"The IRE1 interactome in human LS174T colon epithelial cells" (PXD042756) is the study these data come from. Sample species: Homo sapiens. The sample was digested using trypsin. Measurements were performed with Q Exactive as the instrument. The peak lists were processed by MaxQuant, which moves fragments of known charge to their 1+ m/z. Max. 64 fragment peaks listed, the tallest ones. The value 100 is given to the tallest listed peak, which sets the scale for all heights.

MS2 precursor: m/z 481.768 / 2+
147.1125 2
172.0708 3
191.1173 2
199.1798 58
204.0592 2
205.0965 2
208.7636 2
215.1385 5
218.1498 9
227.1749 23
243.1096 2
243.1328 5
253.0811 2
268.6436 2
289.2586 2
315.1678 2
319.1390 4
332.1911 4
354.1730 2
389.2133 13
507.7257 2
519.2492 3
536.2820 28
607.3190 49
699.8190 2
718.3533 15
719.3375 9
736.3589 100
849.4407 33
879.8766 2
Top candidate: LLEAFGNAK 0.50; else ILEAFGNAK 0.50
I/L variants: identical fragment masses.
Fragment assignments (top candidate): {"736.3589": "y(7)+", "199.1798": "a(2)+", "607.3190": "y(6)+", "849.4407": "y(8)+", "536.2820": "y(5)+", "227.1749": "b(2)+", "718.3533": "y(7)-H2O+", "389.2133": "y(4)+", "218.1498": "y(2)+", "719.3375": "y(7)-NH3+", "215.1385": "int LE-CO", "243.1328": "int LE", "319.1390": "int FGN", "332.1911": "y(3)+", "519.2492": "y(5)-NH3+", "172.0708": "int GN", "243.1096": "int GNA", "268.6436": "y(5)++", "315.1678": "y(3)-NH3+", "205.0965": "int FG", "147.1125": "y(1)+"}